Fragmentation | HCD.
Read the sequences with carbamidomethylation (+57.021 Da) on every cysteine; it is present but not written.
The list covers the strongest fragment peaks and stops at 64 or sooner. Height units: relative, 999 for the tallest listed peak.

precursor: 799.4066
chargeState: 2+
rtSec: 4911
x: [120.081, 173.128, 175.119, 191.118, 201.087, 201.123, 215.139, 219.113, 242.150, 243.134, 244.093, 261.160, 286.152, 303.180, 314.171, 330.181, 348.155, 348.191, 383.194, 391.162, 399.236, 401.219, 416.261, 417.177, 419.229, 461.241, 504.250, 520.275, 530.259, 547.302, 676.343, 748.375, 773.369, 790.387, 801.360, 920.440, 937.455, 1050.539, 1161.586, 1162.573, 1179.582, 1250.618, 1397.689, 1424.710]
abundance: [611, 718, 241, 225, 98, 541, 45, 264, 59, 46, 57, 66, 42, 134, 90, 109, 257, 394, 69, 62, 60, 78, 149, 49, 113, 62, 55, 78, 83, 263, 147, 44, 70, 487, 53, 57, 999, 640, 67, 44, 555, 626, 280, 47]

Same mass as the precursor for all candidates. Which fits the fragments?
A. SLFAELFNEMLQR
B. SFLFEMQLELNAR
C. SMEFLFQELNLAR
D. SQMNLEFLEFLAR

SLFAELFNEMLQR, choice A. b and y ions matched in the spectrum: 14 for A, 3 for B, 1 for C and 1 for D.

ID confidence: 0.99
Fragment ions: 120.081 = F immonium, 173.128 = a2, 175.119 = y1, 191.118 = int. FA-CO, 201.087 = int. AE, 201.123 = b2, 215.139 = int. EL-CO, 219.113 = int. FA, 242.150 = int. LQ, 243.134 = int. EL, 244.093 = int. NE, 261.160 = int. LF, 286.152 = y2-NH3, 303.180 = y2, 314.171 = int. AEL, 330.181 = b3-H2O, 348.155 = int. FAE, 348.191 = b3, 391.162 = int. FNE, 399.236 = y3-NH3, 401.219 = b4-H2O, 416.261 = y3, 419.229 = b4, 461.241 = int. LFAE, 530.259 = b5-H2O, 547.302 = y4, 676.343 = y5, 790.387 = y6, 937.455 = y7, 1050.539 = y8, 1179.582 = y9, 1250.618 = y10, 1397.689 = y11